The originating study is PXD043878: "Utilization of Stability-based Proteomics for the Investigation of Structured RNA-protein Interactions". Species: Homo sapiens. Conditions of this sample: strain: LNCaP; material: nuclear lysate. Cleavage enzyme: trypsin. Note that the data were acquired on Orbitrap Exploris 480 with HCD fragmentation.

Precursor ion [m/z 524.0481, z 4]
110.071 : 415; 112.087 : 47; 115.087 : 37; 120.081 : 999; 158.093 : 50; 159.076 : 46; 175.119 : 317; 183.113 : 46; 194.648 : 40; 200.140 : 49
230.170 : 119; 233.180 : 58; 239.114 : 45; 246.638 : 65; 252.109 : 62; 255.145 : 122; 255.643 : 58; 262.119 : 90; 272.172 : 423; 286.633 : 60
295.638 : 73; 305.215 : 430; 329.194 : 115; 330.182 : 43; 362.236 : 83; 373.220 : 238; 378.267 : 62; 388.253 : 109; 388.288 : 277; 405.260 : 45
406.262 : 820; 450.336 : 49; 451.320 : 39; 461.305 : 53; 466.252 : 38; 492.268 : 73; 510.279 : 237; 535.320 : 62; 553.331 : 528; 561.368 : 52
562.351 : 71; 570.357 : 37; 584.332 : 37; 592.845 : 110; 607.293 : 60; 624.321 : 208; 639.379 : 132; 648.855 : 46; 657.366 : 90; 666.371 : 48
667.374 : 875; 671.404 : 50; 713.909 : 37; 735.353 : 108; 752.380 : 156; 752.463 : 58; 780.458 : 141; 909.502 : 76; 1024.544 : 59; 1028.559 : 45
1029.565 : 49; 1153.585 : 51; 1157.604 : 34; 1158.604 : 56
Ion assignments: y1 +R (175.119), y2 +P (272.172), y3 +T (373.220), y4 +H (510.279), y4++ (255.643), y5 +N (624.321), y6 +Q (752.380), y7++ +K[TMTpro] (592.845), y8++ +E (657.366), y9++ +L (713.909), b1 +[TMTpro]-T (406.262), b2 +F (553.331), b3 +N (667.374), b4 +L (780.458), b5 +E (909.502), b6++ +K[TMTpro] (671.404), y1-NH3 (158.093), y2-NH3 (255.145), y4-H2O (492.268), y4-H2O++ (246.638), y5-NH3 (607.293), y6-NH3 (735.353), y7-NH3++ (584.332), y8-NH3++ (648.855), b2-H2O (535.320), a1 (378.267), a3 (639.379), a4 (752.463), internal HT (239.114), internal NH (252.109), internal FN (262.119), internal K[TMTpro]Q (561.368), internal EK[TMTpro] (562.351), immonium H (110.071), immonium R-NH3 (112.087), immonium F (120.081), intact tag (305.215)
Best hit: [TMTpro]-TFNLEK[TMTpro]QNHTPR
Match probability: 0.99
Modifications: a TMTpro tag on the N-terminus and a TMTpro tag on K6
Calculated mass: 2092.1675 Da
Protein's organism: Homo sapiens
Observed mass: 2092.163 Da